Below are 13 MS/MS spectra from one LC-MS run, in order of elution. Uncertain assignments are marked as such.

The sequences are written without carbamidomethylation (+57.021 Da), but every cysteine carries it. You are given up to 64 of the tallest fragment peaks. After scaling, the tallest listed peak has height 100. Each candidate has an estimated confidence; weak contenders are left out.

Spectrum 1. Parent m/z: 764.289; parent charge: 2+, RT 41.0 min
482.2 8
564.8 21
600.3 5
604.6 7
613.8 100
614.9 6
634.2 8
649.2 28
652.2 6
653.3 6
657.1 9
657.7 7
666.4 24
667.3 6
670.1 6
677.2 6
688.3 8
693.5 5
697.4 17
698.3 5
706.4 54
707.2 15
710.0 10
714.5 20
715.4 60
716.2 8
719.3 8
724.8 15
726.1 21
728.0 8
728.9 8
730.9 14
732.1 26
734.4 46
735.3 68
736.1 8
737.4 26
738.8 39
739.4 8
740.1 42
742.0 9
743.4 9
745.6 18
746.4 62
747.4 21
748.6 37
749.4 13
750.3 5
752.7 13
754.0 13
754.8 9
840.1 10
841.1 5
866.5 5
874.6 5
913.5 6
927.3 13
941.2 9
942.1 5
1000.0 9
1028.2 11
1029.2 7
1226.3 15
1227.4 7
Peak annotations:
- y5, 677.2
- y6, 840.1
- y7, 941.2
- y8, 1028.2
- y10, 1226.3
- y10²⁺, 613.8
- y11²⁺, 649.2
- b7, 688.3
- y11-H3PO4²⁺, 600.3
- b5-H2O, 482.2
- prec-H3PO4²⁺, 715.4
- y6 13C, 841.1
- y7 13C, 942.1
- y8 13C, 1029.2
- y10 13C, 1227.4
Sequence: ETAPTSTYS(ph)S(ph)PAR
Confidence: tentative
Close rivals: ETAPTS(ph)TYSS(ph)PAR [doubtful]; ETAPTSTY(ph)SS(ph)PAR [doubtful]

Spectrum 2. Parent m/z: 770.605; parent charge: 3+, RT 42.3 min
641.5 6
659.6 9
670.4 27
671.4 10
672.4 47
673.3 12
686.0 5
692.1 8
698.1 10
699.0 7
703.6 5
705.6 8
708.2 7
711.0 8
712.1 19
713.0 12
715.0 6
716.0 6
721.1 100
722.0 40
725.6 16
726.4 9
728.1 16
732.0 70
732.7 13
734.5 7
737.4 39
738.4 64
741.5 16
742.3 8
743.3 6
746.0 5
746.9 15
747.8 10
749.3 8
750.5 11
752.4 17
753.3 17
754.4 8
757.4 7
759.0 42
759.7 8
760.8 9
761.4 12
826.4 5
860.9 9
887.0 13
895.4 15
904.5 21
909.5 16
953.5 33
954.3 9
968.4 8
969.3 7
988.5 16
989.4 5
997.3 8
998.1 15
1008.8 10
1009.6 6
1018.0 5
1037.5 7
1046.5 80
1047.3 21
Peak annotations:
- y14²⁺, 826.4
- y16²⁺, 953.5
- y17²⁺, 1018.0
- y18²⁺, 1046.5
- b13²⁺, 732.7
- prec-H3PO4³⁺, 738.4
Sequence: AFGESS(ph)TESDEDEEEGCSHK
Confidence: tentative
Close rivals: AFGES(ph)STESDEDEEEGCSHK [doubtful]; AFGESST(ph)ESDEDEEEGCSHK [doubtful]

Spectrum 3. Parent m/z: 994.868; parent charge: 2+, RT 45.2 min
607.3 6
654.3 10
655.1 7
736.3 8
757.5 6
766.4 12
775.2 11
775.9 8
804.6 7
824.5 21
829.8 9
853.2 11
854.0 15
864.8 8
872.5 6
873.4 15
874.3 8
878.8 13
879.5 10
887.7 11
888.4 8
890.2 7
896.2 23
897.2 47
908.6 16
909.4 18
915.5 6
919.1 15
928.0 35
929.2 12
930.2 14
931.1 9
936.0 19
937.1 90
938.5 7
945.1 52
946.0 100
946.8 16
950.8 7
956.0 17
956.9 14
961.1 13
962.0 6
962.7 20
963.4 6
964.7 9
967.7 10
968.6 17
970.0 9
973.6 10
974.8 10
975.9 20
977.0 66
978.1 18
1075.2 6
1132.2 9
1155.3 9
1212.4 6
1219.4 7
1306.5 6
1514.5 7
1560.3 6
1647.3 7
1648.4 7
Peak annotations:
- y7, 873.4
- y9, 1075.2
- y10, 1132.2
- y11, 1219.4
- y12, 1306.5
- y15, 1647.3
- y15²⁺, 824.5
- y8-H3PO4, 890.2
- y16-H2O²⁺, 864.8
- b9-H2O, 896.2
- y7-H3PO4 or y15-H3PO4²⁺, 775.2
- prec-H3PO4²⁺, 946.0
- y7 13C, 874.3
- y15 13C, 1648.4
Sequence: ELVS(ph)SSSSGSDSDS(ph)EVEK
Confidence: doubtful
Close rivals: ELVSS(ph)SSSGSDSDS(ph)EVEK [doubtful]; ELVSSS(ph)SSGSDSDS(ph)EVEK [doubtful]; ELVS(ph)SSSSGSDS(ph)DSEVEK [doubtful]

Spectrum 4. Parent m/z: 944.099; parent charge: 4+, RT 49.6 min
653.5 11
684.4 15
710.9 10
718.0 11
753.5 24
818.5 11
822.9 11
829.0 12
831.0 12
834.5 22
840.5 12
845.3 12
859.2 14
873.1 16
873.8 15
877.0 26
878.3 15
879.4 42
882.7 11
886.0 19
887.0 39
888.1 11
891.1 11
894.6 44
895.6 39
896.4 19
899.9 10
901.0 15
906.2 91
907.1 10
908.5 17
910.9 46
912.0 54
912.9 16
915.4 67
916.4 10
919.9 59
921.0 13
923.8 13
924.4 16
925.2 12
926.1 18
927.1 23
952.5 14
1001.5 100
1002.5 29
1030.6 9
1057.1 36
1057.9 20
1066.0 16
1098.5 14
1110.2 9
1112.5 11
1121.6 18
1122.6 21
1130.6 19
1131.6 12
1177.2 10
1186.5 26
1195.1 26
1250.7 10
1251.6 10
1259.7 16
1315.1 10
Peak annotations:
- y16²⁺, 908.5
- y18²⁺, 1001.5
- y19²⁺, 1066.0
- y20²⁺, 1130.6
- y21²⁺, 1195.1
- y22²⁺, 1259.7
- b15²⁺, 887.0
- b16²⁺, 915.4
- b20-H3PO4²⁺ or y20-H2O²⁺, 1121.6
- prec-H3PO4⁴⁺, 919.9
Sequence: EGSS(ph)EKDEGEQEEEEGET(ph)EAEGEGEEAEAKEEK
Confidence: tentative
Close rivals: EGS(ph)SEKDEGEQEEEEGET(ph)EAEGEGEEAEAKEEK [tentative]

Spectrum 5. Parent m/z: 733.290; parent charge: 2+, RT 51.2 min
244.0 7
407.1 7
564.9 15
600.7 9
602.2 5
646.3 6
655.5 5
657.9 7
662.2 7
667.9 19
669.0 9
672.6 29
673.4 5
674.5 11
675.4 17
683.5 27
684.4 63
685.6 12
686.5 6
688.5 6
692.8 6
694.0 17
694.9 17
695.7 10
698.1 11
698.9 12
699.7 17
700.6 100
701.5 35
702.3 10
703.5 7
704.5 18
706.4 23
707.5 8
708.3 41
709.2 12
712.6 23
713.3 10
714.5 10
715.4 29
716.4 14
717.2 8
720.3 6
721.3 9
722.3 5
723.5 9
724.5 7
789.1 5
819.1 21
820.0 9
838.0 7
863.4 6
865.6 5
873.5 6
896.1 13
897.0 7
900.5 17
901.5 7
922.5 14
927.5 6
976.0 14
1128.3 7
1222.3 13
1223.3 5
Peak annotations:
- y2, 244.0
- y3, 407.1
- y7, 819.1
- b11, 1222.3
- y7-H3PO4, 721.3
- prec-H3PO4²⁺, 684.4
- y7-H3PO4 13C, 722.3
- y7 13C, 820.0
- b11 13C, 1223.3
Sequence: (ac)-SDLDSSSS(ph)SAYPK
Confidence: doubtful
Close rivals: (ac)-SDLDS(ph)SSSSAYPK [doubtful]; (ac)-SDLDSSSSS(ph)AYPK [doubtful]; (ac)-S(ph)DLDSSSSSAYPK [doubtful]

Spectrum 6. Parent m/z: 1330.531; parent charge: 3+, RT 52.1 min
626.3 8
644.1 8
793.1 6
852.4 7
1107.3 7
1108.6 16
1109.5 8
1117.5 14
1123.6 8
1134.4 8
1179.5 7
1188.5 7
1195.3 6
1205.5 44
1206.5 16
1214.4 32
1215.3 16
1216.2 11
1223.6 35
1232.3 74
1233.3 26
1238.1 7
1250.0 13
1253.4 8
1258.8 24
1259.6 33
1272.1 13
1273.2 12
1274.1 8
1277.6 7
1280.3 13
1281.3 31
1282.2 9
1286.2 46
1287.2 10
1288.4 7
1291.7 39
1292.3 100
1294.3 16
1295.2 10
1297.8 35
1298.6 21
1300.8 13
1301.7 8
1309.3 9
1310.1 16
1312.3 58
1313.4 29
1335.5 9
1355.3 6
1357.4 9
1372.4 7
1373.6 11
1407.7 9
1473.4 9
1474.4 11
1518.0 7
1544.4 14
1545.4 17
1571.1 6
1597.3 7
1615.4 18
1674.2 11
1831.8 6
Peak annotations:
- y10, 1108.6
- y11, 1205.5
- y12, 1372.4
- y14, 1544.4
- y15, 1615.4
- y31²⁺, 1674.2
- b23²⁺, 1223.6
- b25²⁺, 1309.3
- y7-H2O, 793.1
- y11-H3PO4, 1107.3
- y12-NH3, 1355.3
- y26-H2O²⁺, 1407.7
- b6-NH3, 626.3
- b23-H2O²⁺, 1214.4
- b24-H2O²⁺ or y23-H2O²⁺, 1250.0
- y23²⁺ or b24²⁺, 1258.8
- y13 or b14, 1473.4
- prec-H3PO4³⁺, 1297.8
- y10 13C, 1109.5
- y11 13C, 1206.5
- y14 13C, 1545.4
Sequence: EAQGQEGEEAEEGEEKEEEEGAAATS(ph)PPAEEAAS(ph)PEK
Confidence: fairly confident

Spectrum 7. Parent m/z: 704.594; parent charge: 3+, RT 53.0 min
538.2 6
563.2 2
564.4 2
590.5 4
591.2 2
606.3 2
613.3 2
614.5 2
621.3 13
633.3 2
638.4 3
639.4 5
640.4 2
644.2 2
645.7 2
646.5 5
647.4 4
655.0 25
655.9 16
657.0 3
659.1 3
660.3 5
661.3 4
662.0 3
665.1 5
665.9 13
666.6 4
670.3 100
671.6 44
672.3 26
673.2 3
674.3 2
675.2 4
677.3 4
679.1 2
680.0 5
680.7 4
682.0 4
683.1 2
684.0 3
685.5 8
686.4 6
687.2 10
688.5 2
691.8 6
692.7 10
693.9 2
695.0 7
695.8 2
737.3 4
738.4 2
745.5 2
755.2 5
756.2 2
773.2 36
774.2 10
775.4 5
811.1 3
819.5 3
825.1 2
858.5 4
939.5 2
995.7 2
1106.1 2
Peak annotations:
- b14-H3PO4²⁺, 773.2
- prec-H3PO4³⁺, 671.6
Sequence: S(ph)HDSDDSDYTSSKHRS(ph)K
Confidence: doubtful
Close rivals: S(ph)HDSDDSDYTSS(ph)KHRSK [doubtful]; S(ph)HDSDDSDYTS(ph)SKHRSK [doubtful]; S(ph)HDSDDSDYT(ph)SSKHRSK [doubtful]

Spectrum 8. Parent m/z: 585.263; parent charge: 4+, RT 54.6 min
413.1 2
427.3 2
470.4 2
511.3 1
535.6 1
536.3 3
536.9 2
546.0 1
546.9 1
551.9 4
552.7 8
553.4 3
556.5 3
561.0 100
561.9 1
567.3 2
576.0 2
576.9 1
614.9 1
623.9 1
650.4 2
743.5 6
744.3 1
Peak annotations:
- prec-H3PO4⁴⁺, 561.0
Sequence: HSAPS(ph)PPVSVGSEEHPHS(ph)VLK
Confidence: doubtful
Close rivals: HSAPS(ph)PPVSVGS(ph)EEHPHSVLK [doubtful]; HSAPS(ph)PPVS(ph)VGSEEHPHSVLK [doubtful]; HS(ph)APSPPVSVGSEEHPHS(ph)VLK [doubtful]

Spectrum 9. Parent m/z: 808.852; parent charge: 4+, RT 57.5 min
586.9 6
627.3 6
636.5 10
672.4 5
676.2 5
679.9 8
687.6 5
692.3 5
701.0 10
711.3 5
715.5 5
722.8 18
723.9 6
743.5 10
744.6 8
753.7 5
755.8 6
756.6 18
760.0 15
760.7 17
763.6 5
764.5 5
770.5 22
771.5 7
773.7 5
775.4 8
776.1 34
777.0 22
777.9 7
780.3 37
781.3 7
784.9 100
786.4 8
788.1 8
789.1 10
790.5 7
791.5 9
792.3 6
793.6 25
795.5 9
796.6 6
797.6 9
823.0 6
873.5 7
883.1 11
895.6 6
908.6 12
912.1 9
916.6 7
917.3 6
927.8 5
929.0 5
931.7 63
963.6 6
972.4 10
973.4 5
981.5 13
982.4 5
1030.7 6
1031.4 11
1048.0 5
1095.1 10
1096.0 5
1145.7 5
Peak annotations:
- y15²⁺, 873.5
- y17²⁺, 981.5
- y20²⁺, 1095.1
- b14²⁺, 636.5
- b15²⁺, 701.0
Sequence: KAEGATLSNATGAVESTSQAGDRGSVS(ph)S(ph)YDR
Confidence: doubtful
Close rivals: KAEGATLSNATGAVESTS(ph)QAGDRGS(ph)VSSYDR [doubtful]; KAEGATLSNATGAVESTSQAGDRGS(ph)VSS(ph)YDR [doubtful]; KAEGATLSNATGAVESTS(ph)QAGDRGSVSS(ph)YDR [doubtful]

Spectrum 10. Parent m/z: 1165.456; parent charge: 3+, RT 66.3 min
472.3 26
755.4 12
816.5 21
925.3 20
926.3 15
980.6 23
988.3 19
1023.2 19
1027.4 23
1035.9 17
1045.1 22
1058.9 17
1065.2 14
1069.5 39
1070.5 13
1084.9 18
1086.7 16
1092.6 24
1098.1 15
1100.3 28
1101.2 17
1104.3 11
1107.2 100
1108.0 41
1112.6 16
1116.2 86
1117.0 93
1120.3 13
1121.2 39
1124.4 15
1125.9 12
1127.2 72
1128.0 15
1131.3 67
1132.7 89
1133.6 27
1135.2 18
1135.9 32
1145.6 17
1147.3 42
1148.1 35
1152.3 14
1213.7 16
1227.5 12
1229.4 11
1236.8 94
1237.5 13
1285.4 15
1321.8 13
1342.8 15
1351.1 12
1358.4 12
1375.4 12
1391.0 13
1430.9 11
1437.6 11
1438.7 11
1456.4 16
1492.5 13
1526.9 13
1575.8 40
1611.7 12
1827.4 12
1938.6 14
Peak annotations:
- y4, 472.3
- y9, 1069.5
- y18²⁺, 1084.9
- y19²⁺, 1135.9
- y21²⁺, 1236.8
- y23²⁺, 1321.8
- y26²⁺, 1492.5
- y27²⁺, 1575.8
- b10, 1023.2
- b11, 1124.4
- b20²⁺, 1058.9
- b22²⁺, 1213.7
- b25²⁺, 1391.0
- y18-H3PO4²⁺, 1035.9
- y19-H3PO4²⁺, 1086.7
- y21-H2O²⁺, 1227.5
- y27-H3PO4²⁺, 1526.9
- b8-H3PO4, 755.4
- b10-H3PO4, 925.3
- b14-H2O, 1437.6
- prec-H3PO4³⁺, 1132.7
- b10-H3PO4 13C, 926.3
- y9 13C, 1070.5
- b14-H2O 13C, 1438.7
Sequence: GSAES(ph)PDEGITTTEGEGECEQT(ph)PEELEPVEK
Confidence: leaning
Close rivals: GS(ph)AESPDEGITTTEGEGECEQT(ph)PEELEPVEK [doubtful]

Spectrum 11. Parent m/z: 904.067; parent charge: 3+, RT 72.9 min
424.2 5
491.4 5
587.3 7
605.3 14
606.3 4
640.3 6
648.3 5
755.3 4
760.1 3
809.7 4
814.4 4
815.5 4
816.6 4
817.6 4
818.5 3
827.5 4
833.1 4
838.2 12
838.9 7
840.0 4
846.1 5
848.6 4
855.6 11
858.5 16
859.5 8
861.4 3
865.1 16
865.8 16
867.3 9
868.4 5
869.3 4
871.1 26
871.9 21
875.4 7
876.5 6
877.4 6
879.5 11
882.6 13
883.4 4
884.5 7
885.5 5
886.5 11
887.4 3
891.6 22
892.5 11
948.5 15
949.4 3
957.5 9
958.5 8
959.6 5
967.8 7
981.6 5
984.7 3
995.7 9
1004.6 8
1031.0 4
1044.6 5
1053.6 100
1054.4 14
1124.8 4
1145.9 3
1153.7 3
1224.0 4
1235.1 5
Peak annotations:
- y6, 640.3
- y7, 755.3
- y9, 981.6
- y19²⁺, 948.5
- y21²⁺, 1053.6
- y23²⁺, 1153.7
- y24²⁺, 1235.1
- b6, 605.3
- b8, 815.5
- y8-NH3, 867.3
- y13-H3PO4²⁺, 648.3
- y21-H3PO4²⁺, 1004.6
- b6-H2O, 587.3
- b19-H3PO4²⁺, 865.1
- b6 13C, 606.3
- y8-NH3 13C, 868.4
Sequence: GAIYSIPISEDGGGGS(ph)STPEDPAEAPR
Confidence: doubtful
Close rivals: GAIYSIPISEDGGGGSS(ph)TPEDPAEAPR [doubtful]; GAIYSIPISEDGGGGSST(ph)PEDPAEAPR [doubtful]

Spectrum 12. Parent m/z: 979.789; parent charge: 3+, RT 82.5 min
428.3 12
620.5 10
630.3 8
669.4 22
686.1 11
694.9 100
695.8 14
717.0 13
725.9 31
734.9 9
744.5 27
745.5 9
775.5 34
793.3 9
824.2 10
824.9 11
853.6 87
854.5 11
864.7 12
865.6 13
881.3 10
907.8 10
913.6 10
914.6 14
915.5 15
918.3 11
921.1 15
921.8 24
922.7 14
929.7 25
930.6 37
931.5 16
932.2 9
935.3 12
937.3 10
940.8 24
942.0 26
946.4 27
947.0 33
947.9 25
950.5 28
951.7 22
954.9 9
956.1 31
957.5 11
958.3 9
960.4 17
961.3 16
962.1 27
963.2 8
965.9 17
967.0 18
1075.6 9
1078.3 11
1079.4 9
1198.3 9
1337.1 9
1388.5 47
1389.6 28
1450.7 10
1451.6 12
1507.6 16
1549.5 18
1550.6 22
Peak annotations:
- y4, 428.3
- y6, 630.3
- y9, 915.5
- y10, 1075.6
- y13, 1388.5
- y13²⁺, 694.9
- y14²⁺, 744.5
- y18²⁺, 921.8
- b8, 881.3
- b14, 1450.7
- b14²⁺, 725.9
- b15, 1549.5
- b15²⁺, 775.5
- b18²⁺, 932.2
- b23²⁺, 1198.3
- b10-H2O, 1078.3
- b14-H2O²⁺, 717.0
- b7 or b16²⁺, 824.2
- prec-H3PO4³⁺, 947.0
- b10-H2O 13C, 1079.4
- y13 13C, 1389.6
Sequence: QVS(ph)VTNDGSQLGALVPSECGDLSDPALK
Confidence: tentative
Close rivals: QVSVT(ph)NDGSQLGALVPSECGDLSDPALK [doubtful]

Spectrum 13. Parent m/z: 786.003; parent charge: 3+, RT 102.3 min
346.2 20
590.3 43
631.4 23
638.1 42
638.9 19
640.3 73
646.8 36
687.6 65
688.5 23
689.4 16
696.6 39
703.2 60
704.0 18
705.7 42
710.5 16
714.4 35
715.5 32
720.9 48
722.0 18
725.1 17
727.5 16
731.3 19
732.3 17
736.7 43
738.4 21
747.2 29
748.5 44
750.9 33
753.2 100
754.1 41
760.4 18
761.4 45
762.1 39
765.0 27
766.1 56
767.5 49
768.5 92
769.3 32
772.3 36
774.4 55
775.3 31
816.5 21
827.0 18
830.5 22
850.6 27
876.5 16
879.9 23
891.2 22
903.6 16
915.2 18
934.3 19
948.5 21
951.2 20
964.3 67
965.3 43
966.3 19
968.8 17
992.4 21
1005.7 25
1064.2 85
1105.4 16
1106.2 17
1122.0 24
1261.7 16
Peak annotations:
- y3, 346.2
- y6, 703.2
- y7, 850.6
- y8, 964.3
- y11²⁺, 646.8
- y13²⁺, 760.4
- b8, 951.2
- b9, 1064.2
- b11²⁺, 640.3
- b12²⁺, 696.6
- b17²⁺, 1005.7
- b19²⁺, 1105.4
- y15-H2O²⁺, 879.9
- b11-H2O²⁺, 631.4
- b12-H2O²⁺, 687.6
- b18-H3PO4²⁺, 992.4
- prec-H3PO4³⁺, 753.2
- y8 13C, 965.3
Sequence: S(ph)ASSS(ph)EELINTLNFLDEAQK
Confidence: doubtful
Close rivals: SASS(ph)S(ph)EELINTLNFLDEAQK [doubtful]; S(ph)ASS(ph)SEELINTLNFLDEAQK [doubtful]; SAS(ph)SS(ph)EELINTLNFLDEAQK [doubtful]

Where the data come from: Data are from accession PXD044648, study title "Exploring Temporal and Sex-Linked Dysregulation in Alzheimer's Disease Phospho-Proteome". The sample is from Mus musculus. Global hippocampal phosphoproteome profiling of the 5XFAD familial Alzheimer's disease mouse model versus wild-type mice across three ages (three, six and nine months) with equal numbers of males and females. These runs belong to the nine-month time point. Conditions of this sample: material: hippocampus; time: 9 months of age; extract: TiO2-enriched phosphopeptides. Proteins were cut into peptides with trypsin. Recorded with CID fragmentation (instrument: LTQ Orbitrap Elite). Fragment masses are of low resolution, good to about 0.5 m/z.